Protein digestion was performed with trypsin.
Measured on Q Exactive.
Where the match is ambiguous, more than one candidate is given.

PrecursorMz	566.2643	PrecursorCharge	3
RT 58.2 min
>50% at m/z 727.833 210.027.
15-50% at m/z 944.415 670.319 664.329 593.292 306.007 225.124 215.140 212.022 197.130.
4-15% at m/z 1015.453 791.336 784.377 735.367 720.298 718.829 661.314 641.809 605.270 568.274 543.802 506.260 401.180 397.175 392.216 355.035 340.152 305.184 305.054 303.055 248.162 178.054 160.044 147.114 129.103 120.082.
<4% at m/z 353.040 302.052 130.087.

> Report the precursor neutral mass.
(m/z − 1.00728) × 3 = 1695.771 Da.

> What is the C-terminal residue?
K, lysine.

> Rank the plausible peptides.
ELDGFREDAASNSGTK (confident, 99%)

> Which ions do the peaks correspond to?
y1 at 147.114, y2 at 248.162, y3 at 305.184, y4 at 392.216, y5 at 506.260, y6 at 593.292, y7 at 664.329, y8 at 735.367, y11(2+) at 568.274, y12(2+) at 641.809, y13(2+) at 670.319, y14(2+) at 727.833, y15(2+) at 784.377, y1-H2O at 129.103, y1-NH3 at 130.087, y13-H2O(2+) at 661.314, y14-H2O(2+) at 718.829, b2-H2O at 225.124, b3-H2O at 340.152, b4-H2O at 397.175, b8-H2O at 944.415, b9-H2O at 1015.453, a2 at 215.140, internal RED at 401.180, F immonium at 120.082

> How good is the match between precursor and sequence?
The theoretical value, m/z 566.2639, yields a relative error of +0.6 ppm.

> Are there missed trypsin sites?
The chain stayed uncut after R6, which makes 1.